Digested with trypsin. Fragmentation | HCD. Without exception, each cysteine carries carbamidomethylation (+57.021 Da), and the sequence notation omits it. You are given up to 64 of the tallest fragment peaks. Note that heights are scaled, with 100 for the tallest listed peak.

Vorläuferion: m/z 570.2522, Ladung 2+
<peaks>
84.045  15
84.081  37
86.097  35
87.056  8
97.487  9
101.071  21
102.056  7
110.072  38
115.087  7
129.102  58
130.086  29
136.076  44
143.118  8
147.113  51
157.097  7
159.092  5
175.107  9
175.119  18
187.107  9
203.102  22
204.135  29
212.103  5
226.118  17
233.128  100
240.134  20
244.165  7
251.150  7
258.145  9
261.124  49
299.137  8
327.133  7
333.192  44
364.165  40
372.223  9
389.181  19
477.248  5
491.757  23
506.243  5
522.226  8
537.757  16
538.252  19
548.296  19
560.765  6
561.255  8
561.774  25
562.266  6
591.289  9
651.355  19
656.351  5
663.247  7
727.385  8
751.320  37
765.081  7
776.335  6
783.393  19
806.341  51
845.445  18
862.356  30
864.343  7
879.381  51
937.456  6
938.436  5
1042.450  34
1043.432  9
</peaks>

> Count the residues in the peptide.
Residues: 9.

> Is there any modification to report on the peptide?
No, none.

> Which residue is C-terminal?
Lysine (K)

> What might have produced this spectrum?
1. PYQCNICGK (99%)

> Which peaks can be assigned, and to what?
84.045,immonium Q-NH3
84.081,immonium K-NH3
86.097,immonium L/I
87.056,immonium N
101.071,immonium Q
129.102,y1-H2O
130.086,y1-NH3
136.076,immonium Y
147.113,y1
187.107,y2-NH3
204.135,y2
233.128,a2
261.124,b2
364.165,y3
389.181,b3
477.248,y4
561.255,prec-H2O++
591.289,y5
663.247,b5
751.320,y6
776.335,b6
862.356,y7-NH3
879.381,y7
1042.450,y8

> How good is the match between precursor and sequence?
Error -0.1 ppm vs. calculated m/z 570.2523.

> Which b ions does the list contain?
b2, b3, b5 and b6.

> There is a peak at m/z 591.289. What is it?
Ion: y5. m/z: 591.289. Corresponds to the last 5 residues (NICGK), charge 1+.